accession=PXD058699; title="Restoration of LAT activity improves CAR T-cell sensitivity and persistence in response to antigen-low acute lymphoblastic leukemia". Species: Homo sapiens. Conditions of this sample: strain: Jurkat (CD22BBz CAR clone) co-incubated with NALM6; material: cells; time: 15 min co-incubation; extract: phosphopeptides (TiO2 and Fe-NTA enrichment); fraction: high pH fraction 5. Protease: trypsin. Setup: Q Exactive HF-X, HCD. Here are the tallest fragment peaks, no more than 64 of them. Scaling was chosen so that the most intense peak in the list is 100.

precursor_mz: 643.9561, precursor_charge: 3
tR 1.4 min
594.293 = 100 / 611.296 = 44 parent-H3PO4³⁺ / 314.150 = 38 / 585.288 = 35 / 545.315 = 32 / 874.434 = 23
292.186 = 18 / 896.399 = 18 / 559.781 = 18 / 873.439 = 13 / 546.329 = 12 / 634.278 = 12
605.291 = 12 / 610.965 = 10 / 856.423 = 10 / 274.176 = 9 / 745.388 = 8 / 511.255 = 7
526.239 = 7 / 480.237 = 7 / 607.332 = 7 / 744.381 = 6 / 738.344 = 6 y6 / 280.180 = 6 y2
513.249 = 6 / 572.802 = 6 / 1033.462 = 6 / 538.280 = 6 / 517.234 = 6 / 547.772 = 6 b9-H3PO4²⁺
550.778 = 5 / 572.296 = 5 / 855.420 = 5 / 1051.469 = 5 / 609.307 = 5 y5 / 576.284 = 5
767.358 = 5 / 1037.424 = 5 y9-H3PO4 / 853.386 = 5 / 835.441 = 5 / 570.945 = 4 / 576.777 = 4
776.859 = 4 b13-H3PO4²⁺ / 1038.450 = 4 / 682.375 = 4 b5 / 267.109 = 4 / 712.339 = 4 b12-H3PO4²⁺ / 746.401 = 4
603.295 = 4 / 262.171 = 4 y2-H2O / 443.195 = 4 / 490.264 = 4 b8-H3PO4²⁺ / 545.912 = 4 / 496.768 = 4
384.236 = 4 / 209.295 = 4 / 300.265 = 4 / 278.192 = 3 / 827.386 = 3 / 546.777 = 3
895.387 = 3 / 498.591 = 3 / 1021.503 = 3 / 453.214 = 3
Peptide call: ER[Label:13C(6)]EK[Label:2H(4)]EIS[Phospho]DDEAEEEK[Label:2H(4)] - good
Modified residues: a heavy SILAC label on R2, a SILAC label on K4, phosphorylation on S7 and a SILAC label on K15
Calculated monoisotopic mass: 1928.8435 Da
Precursor error: +1.5 ppm
Explained intensity: 15%
Backbone bonds with an ion: 4 of 14
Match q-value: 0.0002
From protein: Heat shock protein HSP 90-beta (HSP90AB1, P08238)
Location: 220-234
Protein's organism: Homo sapiens
Order not shown by the fragments: E1-E5, I6-D9, A11-E13, E14-K15